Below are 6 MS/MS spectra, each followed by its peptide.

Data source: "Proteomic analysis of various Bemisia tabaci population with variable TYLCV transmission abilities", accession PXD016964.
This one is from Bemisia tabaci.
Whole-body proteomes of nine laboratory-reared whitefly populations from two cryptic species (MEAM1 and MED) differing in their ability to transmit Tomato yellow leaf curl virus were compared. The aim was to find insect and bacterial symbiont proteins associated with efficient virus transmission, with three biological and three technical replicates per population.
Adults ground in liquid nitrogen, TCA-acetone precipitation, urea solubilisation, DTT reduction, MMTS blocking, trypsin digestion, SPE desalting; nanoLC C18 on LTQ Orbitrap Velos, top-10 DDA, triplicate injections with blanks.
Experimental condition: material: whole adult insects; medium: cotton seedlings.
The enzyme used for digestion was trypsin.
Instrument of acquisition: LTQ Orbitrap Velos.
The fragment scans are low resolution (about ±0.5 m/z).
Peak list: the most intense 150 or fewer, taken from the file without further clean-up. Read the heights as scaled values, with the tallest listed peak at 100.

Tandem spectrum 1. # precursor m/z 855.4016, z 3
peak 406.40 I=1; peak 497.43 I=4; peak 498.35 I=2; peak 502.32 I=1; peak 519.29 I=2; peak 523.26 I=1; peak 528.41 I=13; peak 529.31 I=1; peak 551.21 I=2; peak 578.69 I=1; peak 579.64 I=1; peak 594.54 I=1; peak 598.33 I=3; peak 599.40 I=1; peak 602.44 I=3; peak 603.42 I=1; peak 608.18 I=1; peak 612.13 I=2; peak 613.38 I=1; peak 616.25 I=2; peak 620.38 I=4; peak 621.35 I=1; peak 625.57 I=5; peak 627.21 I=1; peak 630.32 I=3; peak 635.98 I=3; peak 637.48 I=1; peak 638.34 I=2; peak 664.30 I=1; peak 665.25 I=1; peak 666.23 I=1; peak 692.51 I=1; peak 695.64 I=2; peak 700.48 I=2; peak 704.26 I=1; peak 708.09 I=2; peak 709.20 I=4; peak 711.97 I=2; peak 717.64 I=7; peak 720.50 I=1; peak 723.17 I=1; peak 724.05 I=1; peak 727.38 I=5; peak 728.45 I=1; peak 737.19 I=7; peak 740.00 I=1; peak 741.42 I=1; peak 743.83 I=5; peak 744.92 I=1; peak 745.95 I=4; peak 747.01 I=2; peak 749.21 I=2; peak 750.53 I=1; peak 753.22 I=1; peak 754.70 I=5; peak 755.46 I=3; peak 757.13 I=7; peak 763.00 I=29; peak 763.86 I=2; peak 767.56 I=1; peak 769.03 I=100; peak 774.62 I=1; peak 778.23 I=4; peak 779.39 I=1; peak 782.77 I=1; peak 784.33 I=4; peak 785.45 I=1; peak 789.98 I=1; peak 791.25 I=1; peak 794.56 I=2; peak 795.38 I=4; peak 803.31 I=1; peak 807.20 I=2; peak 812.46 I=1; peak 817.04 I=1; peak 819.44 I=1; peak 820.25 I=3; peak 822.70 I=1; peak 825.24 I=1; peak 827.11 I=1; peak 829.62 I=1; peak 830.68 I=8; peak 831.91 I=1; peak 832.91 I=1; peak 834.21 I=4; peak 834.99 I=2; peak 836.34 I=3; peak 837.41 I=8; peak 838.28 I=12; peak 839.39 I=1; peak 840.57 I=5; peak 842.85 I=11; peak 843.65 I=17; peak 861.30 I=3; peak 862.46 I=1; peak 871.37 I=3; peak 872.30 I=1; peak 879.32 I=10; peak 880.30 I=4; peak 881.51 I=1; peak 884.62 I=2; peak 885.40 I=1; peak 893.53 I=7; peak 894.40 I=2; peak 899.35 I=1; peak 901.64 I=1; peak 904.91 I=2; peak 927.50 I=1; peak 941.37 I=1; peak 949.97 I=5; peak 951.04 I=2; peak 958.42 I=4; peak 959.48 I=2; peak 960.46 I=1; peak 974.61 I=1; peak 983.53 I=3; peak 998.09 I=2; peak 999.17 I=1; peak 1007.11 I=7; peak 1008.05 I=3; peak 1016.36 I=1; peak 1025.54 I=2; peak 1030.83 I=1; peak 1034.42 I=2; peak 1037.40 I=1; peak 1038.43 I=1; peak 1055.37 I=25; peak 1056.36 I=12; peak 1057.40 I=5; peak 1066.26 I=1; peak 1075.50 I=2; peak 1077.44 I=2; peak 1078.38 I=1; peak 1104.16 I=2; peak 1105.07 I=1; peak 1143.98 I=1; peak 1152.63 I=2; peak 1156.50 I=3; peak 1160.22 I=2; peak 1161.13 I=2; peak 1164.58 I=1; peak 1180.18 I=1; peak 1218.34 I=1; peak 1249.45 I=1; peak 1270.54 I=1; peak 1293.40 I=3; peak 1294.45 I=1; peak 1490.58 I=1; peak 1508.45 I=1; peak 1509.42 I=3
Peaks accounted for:
- y4, 497.43
- y5, 598.33
- y6, 727.38
- y7, 784.33
- y8, 871.37
- y10, 1055.37
- y10++, 528.41
- y11, 1156.50
- y12++, 635.98
- y13++, 700.48
- y14++, 743.83
- y16++, 842.85
- y17++, 893.53
- y18++, 949.97
- y19++, 1007.11
- y20++, 1075.50
- y22++, 1152.63
- y22+++, 769.03
- b8, 778.23
- b9, 879.32
- b11, 1077.44
- b13, 1293.40
- b20++, 983.53
- b9-H2O, 861.30
- y22-H2O+++ or y22-NH3+++, 763.00
- b17-NH3++ or b17-H2O++, 838.28
- y4 13C, 498.35
- y5 13C, 599.40
- y6 13C, 728.45
- b8 13C, 779.39
- y7 13C, 785.45
- b9-H2O 13C, 862.46
- y8 13C, 872.30
- b9 13C, 880.30
- y10 13C, 1056.36
- b11 13C, 1078.38
- b13 13C, 1294.45
Leading candidate: SGDPGHNLTPTSENTPSSGETPRPK as its M+1 isotope
Match confidence: firm
Could also be: n/a

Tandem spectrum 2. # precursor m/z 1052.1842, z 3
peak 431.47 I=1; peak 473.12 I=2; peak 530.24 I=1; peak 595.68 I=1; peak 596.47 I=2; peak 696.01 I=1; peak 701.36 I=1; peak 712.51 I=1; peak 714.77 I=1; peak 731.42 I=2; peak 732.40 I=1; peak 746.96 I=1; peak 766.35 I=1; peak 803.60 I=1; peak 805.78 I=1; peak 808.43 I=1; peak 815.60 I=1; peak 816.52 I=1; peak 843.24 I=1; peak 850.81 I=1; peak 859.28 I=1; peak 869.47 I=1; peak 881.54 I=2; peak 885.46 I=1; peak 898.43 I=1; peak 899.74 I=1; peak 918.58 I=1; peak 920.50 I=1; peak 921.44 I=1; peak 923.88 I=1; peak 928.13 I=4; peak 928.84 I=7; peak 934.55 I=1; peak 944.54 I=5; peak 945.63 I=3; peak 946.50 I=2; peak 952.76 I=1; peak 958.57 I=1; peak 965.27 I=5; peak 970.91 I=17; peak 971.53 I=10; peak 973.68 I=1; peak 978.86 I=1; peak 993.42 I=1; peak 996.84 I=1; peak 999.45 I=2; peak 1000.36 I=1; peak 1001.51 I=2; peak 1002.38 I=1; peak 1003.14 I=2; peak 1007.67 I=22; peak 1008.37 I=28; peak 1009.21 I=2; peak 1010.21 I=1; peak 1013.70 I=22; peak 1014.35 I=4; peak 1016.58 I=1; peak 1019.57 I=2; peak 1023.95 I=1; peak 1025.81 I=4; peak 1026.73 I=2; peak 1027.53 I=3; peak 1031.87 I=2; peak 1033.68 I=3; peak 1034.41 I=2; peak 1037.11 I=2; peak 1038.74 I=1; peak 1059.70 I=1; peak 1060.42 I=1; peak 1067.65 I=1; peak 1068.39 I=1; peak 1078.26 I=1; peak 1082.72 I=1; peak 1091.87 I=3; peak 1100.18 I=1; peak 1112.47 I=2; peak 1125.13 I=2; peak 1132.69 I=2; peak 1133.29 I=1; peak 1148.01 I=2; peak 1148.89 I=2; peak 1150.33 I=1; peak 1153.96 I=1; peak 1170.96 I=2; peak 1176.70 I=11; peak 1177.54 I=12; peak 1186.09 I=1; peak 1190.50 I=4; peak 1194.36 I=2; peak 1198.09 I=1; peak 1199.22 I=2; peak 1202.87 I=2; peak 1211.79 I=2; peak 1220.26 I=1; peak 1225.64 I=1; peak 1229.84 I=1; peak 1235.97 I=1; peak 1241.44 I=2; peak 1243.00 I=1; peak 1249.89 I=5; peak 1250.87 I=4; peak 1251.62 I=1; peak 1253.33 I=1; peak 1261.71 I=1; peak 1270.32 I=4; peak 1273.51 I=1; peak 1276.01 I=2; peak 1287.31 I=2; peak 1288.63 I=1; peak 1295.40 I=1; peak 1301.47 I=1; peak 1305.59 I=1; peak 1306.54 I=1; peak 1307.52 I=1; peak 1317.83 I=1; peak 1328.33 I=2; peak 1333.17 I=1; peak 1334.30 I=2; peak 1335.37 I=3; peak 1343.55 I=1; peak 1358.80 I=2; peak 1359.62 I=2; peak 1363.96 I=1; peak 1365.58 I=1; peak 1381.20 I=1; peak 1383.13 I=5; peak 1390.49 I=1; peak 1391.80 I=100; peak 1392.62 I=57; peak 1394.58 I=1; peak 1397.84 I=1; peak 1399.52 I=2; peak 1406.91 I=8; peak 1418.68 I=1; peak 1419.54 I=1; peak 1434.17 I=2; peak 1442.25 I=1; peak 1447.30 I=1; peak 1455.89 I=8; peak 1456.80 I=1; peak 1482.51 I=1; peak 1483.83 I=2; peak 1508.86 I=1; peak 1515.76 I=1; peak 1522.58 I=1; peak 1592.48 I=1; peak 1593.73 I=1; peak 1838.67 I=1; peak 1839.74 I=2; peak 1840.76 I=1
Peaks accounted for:
- y8, 944.54
- y10, 1190.50
- y18++, 1091.87
- y19++, 1148.01
- y20++, 1176.70
- y23++, 1391.80
- y23+++, 928.13
- y25+++, 1013.70
- y25-H2O+++, 1007.67
- b24+++ or y24+++, 970.91
- y24++ or b24++, 1455.89
- y8 13C, 945.63
Leading candidate: DQKPWFGIEQEYTLLDMDGRPFGWPK as its M+1 isotope
Match confidence: good
Could also be: DQ(deam)KPWFGIEQEYTLLDMDGRPFGWPK, speculative
The 1 Da shift has two readings: isotope or deamidation.

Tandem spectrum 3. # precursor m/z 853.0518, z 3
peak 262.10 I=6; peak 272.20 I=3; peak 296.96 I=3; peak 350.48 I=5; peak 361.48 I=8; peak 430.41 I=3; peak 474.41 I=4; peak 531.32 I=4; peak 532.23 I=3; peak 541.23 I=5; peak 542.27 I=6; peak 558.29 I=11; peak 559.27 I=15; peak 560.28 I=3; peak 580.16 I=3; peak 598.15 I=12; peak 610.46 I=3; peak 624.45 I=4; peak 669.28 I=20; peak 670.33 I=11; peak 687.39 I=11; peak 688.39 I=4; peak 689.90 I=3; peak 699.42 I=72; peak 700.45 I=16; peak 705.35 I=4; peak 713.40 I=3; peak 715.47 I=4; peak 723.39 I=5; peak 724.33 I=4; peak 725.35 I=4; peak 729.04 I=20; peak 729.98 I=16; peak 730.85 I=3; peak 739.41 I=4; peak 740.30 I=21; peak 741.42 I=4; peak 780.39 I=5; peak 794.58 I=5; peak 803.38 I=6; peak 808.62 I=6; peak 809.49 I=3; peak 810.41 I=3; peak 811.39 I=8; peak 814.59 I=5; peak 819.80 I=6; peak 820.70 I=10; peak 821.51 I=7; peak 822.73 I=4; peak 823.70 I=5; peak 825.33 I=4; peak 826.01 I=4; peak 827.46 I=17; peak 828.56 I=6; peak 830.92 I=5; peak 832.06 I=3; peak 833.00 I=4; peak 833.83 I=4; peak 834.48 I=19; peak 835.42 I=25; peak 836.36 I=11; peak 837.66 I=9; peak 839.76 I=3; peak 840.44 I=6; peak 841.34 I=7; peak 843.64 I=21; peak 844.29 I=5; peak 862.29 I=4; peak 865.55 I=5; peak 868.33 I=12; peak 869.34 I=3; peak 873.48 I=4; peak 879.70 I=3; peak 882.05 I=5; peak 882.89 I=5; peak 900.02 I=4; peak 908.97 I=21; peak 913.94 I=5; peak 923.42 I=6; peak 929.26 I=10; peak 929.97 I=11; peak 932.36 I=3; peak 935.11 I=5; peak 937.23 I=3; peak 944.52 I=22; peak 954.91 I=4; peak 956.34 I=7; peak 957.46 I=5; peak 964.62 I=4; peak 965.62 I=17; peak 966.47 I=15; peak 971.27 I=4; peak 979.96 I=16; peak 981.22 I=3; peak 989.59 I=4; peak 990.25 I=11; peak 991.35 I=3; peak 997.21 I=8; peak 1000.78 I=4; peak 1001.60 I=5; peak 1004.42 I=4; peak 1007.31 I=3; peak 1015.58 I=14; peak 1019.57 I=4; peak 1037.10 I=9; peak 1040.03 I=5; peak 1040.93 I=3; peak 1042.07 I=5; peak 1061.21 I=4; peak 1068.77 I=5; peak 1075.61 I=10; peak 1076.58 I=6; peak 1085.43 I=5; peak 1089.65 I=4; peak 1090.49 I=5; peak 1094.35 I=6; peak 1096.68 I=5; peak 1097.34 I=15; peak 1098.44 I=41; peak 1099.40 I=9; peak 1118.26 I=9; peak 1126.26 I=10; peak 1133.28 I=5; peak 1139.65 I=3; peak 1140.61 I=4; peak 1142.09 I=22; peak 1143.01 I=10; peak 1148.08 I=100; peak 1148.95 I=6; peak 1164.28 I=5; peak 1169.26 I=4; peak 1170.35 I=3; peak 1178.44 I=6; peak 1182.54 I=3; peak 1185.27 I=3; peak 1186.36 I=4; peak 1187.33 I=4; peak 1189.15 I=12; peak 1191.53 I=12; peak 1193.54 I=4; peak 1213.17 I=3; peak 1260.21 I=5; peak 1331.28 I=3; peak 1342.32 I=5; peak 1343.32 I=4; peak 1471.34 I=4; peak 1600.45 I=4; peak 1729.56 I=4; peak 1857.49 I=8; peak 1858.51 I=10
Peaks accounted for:
- y2, 262.10
- y6, 699.42
- y7, 827.46
- y13++, 780.39
- y15++, 908.97
- y16++, 944.52
- y17++, 979.96
- y18++, 1015.58
- y19++, 1097.34
- b5, 598.15
- b6, 669.28
- b7, 740.30
- b8, 868.33
- b15, 1729.56
- b16++, 929.26
- b19++, 1098.44
- b20++, 1148.08
- b21++, 1191.53
- b6 13C, 670.33
- y6 13C, 700.45
- b7 13C, 741.42
- y7 13C, 828.56
- b8 13C, 869.34
Leading candidate: AEYYAAAQEESEEEEQPQLVSR as its M+1 isotope
Match confidence: firm
Could also be: n/a

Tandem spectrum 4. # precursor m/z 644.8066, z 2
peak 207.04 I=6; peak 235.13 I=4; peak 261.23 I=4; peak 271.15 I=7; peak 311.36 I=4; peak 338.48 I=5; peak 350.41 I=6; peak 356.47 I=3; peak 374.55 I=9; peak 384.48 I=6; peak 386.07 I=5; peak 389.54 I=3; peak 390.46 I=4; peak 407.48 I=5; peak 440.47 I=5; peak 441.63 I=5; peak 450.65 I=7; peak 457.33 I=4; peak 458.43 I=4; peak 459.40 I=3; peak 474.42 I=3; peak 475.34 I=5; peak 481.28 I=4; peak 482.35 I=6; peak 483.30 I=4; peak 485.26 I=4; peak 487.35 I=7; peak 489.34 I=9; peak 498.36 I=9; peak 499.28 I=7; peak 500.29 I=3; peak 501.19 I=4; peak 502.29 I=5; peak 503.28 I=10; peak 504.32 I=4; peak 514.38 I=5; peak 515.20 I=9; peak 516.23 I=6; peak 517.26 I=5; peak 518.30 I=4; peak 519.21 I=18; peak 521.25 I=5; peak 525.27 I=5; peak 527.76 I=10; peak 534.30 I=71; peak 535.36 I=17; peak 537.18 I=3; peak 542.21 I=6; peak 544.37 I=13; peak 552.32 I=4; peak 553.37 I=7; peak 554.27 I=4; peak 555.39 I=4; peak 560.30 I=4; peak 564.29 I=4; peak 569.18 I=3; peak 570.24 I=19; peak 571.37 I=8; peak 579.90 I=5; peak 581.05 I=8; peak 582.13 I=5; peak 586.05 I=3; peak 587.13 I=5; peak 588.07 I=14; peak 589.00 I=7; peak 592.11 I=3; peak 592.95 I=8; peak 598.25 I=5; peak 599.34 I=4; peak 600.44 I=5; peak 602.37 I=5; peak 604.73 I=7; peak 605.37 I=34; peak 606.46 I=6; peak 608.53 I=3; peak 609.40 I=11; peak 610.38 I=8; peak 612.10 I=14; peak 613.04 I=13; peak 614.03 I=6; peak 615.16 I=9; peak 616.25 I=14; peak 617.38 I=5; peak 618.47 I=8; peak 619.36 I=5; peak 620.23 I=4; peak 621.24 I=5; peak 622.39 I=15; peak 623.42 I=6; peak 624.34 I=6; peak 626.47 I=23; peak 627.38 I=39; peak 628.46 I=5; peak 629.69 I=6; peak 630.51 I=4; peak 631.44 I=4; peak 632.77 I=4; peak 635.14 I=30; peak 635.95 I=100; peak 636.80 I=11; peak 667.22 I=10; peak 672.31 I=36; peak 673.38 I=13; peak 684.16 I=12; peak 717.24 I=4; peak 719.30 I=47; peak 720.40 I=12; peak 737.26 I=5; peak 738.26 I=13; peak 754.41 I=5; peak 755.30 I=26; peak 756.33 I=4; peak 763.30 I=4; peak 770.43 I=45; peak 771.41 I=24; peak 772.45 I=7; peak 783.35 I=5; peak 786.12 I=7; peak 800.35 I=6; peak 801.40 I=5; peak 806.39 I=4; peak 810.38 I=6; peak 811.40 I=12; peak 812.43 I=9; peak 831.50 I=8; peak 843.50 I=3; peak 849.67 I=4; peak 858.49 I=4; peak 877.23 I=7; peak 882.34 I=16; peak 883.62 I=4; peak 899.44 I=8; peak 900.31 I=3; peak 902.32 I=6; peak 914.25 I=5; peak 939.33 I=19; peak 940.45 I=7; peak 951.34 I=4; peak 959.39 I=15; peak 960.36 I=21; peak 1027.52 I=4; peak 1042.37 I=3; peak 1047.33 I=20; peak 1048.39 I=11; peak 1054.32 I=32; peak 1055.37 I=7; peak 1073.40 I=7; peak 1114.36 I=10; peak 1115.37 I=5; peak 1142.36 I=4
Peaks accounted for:
- y4, 534.30
- y5, 605.37
- y6, 719.30
- y7, 882.34
- y8, 939.33
- y9, 1054.32
- y9++, 527.76
- y10++, 609.40
- b2, 235.13
- b5, 570.24
- b6, 684.16
- b7, 755.30
- b9, 951.34
- b10, 1114.36
- b6-NH3, 667.22
- b7-H2O, 737.26
- b7-NH3, 738.26
- a2, 207.04
- prec-H2O++, 635.95
- y4 13C, 535.36
- b5 13C, 571.37
- y5 13C, 606.46
- y6 13C, 720.40
- b7 13C, 756.33
- y8 13C, 940.45
- y9 13C, 1055.37
- b10 13C, 1115.37
Leading candidate: AYN(deam)GYNAPVYR
Match confidence: firm
Could also be: n/a

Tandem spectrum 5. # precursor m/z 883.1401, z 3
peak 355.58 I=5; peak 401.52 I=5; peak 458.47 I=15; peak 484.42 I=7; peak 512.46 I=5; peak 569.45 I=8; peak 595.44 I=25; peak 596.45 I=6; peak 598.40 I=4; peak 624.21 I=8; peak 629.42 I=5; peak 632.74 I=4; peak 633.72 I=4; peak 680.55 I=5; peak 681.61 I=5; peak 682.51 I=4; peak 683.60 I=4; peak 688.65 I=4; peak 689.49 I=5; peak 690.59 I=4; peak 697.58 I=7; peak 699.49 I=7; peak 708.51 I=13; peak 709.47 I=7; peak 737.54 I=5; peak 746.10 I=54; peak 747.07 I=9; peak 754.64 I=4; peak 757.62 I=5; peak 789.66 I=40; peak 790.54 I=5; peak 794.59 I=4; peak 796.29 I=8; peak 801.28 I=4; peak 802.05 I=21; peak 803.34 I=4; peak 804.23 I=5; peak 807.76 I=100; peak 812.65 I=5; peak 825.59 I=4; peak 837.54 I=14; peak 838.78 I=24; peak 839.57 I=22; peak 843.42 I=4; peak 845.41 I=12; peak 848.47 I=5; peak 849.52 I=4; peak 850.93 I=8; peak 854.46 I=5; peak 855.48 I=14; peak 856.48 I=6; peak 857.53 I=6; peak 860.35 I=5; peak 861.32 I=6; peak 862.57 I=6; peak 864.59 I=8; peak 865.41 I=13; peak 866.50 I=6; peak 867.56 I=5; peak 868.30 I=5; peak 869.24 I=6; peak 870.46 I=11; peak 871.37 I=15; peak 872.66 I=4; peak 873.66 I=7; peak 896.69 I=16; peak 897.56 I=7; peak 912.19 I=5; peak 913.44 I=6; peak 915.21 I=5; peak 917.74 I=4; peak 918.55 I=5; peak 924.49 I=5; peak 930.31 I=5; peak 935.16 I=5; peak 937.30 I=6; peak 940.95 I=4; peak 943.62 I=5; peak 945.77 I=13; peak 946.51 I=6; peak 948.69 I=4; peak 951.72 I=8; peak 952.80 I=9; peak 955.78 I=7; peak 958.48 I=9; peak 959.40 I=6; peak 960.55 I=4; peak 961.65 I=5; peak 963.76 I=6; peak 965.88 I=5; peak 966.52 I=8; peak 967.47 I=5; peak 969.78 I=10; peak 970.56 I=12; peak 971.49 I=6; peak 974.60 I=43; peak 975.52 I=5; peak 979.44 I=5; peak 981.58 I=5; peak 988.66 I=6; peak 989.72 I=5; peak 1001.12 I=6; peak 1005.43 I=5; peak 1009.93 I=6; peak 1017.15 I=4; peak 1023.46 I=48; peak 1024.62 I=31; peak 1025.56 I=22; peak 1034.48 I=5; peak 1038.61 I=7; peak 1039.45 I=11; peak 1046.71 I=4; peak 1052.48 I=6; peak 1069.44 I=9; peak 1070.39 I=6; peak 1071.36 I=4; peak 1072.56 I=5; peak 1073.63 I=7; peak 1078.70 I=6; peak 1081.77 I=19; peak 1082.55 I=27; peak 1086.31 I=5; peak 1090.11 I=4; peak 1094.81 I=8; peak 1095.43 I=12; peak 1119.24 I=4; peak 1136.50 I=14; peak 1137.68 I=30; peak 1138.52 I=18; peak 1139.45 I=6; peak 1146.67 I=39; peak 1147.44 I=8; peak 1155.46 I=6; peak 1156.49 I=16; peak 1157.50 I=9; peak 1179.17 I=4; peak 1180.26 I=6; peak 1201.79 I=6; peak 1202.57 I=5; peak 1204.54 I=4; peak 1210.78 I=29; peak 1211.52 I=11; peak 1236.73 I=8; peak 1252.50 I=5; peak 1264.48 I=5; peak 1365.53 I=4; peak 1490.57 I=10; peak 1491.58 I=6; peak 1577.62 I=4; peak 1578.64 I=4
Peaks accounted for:
- y4, 458.47
- y5, 595.44
- y6, 708.51
- y7, 837.54
- y8, 966.52
- y9, 1023.46
- y10, 1136.50
- y13, 1490.57
- y13++, 746.10
- y14++, 789.66
- y15++, 838.78
- y18++, 974.60
- y20++, 1082.55
- y21++, 1146.67
- y22++, 1210.78
- y22+++, 807.76
- y23+++, 845.41
- b4, 484.42
- b5, 598.40
- b6, 699.49
- b8, 855.48
- b9, 970.56
- b10, 1069.44
- b11, 1156.49
- b20++, 1095.43
- b23++, 1236.73
- y21-H2O++, 1137.68
- y16++ or b17-H2O++, 896.69
- y5 13C, 596.45
- y6 13C, 709.47
- b8 13C, 856.48
- y8 13C, 967.47
- b9 13C, 971.49
- y9 13C, 1024.62
- b10 13C, 1070.39
- b11 13C, 1157.50
- y13 13C, 1491.58
Leading candidate: IIKENTGVDVSPEQLGEEIHGLLR as its M+1 isotope
Match confidence: firm
Could also be: n/a

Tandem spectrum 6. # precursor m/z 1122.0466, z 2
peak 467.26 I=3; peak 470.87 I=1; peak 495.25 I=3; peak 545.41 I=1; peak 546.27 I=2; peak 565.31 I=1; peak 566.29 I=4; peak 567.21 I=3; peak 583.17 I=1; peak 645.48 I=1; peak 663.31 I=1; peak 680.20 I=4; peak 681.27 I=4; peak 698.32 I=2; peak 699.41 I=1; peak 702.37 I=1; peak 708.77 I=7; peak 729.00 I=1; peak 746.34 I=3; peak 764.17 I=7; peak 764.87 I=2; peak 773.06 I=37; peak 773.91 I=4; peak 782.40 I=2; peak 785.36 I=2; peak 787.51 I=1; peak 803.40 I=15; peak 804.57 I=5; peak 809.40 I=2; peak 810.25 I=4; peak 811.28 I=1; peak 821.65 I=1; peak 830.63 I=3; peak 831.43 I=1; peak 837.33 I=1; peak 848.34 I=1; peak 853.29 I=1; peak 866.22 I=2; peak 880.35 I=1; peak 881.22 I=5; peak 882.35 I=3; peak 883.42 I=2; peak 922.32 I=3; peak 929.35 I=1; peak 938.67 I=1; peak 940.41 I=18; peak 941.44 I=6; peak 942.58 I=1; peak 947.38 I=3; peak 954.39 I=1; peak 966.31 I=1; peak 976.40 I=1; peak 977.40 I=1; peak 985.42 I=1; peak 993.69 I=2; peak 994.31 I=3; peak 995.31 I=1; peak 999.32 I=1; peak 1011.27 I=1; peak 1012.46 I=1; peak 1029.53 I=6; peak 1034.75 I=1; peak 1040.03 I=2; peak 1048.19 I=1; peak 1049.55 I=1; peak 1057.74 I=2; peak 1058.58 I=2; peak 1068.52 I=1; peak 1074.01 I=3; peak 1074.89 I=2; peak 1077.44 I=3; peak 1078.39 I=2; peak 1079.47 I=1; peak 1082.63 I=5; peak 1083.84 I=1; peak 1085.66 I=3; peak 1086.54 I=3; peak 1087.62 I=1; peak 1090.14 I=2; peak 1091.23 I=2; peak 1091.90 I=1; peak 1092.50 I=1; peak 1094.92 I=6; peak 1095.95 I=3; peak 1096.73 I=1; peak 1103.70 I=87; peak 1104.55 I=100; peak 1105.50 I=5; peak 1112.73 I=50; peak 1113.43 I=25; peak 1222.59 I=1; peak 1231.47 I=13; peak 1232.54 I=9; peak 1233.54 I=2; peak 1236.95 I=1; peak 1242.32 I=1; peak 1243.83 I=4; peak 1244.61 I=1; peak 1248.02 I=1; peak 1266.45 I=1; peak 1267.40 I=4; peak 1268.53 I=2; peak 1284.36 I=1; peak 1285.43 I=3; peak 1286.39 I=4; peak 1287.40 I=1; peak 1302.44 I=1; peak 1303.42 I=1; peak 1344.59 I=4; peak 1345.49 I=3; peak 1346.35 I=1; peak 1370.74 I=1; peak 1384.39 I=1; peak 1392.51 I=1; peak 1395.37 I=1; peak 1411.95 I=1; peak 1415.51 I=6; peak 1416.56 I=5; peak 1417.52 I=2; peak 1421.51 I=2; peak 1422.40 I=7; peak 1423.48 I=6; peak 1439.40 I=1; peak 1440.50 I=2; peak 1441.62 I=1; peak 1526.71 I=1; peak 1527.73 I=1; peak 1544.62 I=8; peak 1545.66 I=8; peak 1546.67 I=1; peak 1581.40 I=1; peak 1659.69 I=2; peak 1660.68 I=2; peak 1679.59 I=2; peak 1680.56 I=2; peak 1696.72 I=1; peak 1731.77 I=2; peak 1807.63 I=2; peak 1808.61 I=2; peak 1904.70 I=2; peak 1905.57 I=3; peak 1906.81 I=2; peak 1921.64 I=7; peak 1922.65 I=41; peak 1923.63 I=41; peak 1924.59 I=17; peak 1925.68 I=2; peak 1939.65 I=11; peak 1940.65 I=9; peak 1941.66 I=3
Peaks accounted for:
- y6, 746.34
- y7, 803.40
- y8, 940.41
- y9, 1103.70
- y10, 1231.47
- y11, 1344.59
- y12, 1415.51
- y13, 1544.62
- y13++, 773.06
- y14, 1659.69
- y16++, 947.38
- b17, 1939.65
- y8-H2O, 922.32
- b6-H2O, 680.20
- b6-NH3, 681.27
- b7-NH3, 810.25
- b8-NH3, 881.22
- b9-NH3, 994.31
- b11-NH3, 1285.43
- b12-H2O, 1421.51
- b12-NH3, 1422.40
- b15-NH3, 1679.59
- b16-NH3, 1807.63
- b17-H2O, 1921.64
- b17-NH3, 1922.65
- prec-H2O++, 1112.73
- prec-NH3++, 1113.43
- y7 13C, 804.57
- b7-NH3 13C, 811.28
- b8-NH3 13C, 882.35
- y8 13C, 941.44
- b9-NH3 13C, 995.31
- y10 13C, 1232.54
- y11 13C, 1345.49
- y12 13C, 1416.56
- b12-NH3 13C, 1423.48
- y13 13C, 1545.66
- y14 13C, 1660.68
- b15-NH3 13C, 1680.56
- b16-NH3 13C, 1808.61
- b17-NH3 13C, 1923.63
- b17 13C, 1940.65
Leading candidate: QGYYADEAIKYHGTVQDKR as its M+1 isotope
Match confidence: firm
Could also be: n/a